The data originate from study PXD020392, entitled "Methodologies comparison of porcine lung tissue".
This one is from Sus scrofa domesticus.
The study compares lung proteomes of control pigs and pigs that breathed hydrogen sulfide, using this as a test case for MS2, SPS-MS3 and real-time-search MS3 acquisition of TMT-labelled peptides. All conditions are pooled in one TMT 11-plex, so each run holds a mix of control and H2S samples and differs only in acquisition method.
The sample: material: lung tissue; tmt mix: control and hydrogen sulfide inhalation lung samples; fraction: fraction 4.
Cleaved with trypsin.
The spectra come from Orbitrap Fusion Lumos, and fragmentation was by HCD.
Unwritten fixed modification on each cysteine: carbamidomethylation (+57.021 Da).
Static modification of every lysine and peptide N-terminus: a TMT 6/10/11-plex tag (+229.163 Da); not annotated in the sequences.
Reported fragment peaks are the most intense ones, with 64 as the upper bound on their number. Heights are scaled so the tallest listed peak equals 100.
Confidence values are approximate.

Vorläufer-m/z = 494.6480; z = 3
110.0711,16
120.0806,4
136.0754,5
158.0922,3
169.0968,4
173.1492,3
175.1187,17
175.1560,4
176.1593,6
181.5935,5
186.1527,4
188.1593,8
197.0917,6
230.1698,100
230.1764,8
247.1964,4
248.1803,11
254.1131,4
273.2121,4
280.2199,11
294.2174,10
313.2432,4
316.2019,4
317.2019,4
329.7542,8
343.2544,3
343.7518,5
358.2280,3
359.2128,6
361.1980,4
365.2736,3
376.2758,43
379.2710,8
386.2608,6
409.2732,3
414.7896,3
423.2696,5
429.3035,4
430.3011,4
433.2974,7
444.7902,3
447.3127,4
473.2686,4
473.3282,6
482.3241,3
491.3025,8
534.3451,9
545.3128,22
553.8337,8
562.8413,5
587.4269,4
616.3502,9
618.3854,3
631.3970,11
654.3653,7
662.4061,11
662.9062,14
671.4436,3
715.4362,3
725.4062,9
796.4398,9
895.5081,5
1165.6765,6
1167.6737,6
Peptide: KVAAYDK, probability 99%
PTMs: only the fixed ones | Precursor error: -0.0 ppm | Backbone bonds with an ion: 6 of 6 | Order not fixed by the main ion series: none
Assignments:
110.0711,16 "?"
120.0806,4 "?"
136.0754,5 "imm. Y"
158.0922,3 "?"
169.0968,4 "?"
173.1492,3 "?"
175.1187,17 "?"
175.1560,4 "?"
176.1593,6 "?"
181.5935,5 "?"
186.1527,4 "?"
188.1593,8 "?"
197.0917,6 "?"
230.1698,100 "tag ion"
230.1764,8 "?"
247.1964,4 "?"
248.1803,11 "?"
254.1131,4 "?"
273.2121,4 "?"
280.2199,11 "?"
294.2174,10 "b1^2"
313.2432,4 "?"
316.2019,4 "?"
317.2019,4 "?"
329.7542,8 "?"
343.2544,3 "?"
343.7518,5 "b2^2"
358.2280,3 "?"
359.2128,6 "?"
361.1980,4 "?"
365.2736,3 "?"
376.2758,43 "y1"
379.2710,8 "b3^2"
386.2608,6 "?"
409.2732,3 "?"
414.7896,3 "b4^2"
423.2696,5 "?"
429.3035,4 "?"
430.3011,4 "?"
433.2974,7 "?"
444.7902,3 "?"
447.3127,4 "?"
473.2686,4 "?"
473.3282,6 "?"
482.3241,3 "?"
491.3025,8 "y2"
534.3451,9 "?"
545.3128,22 "?"
553.8337,8 "b6^2"
562.8413,5 "?"
587.4269,4 "b1"
616.3502,9 "?"
618.3854,3 "?"
631.3970,11 "?"
654.3653,7 "y3"
662.4061,11 "?"
662.9062,14 "?"
671.4436,3 "?"
715.4362,3 "?"
725.4062,9 "y4"
796.4398,9 "y5"
895.5081,5 "y6"
1165.6765,6 "?"
1167.6737,6 "?"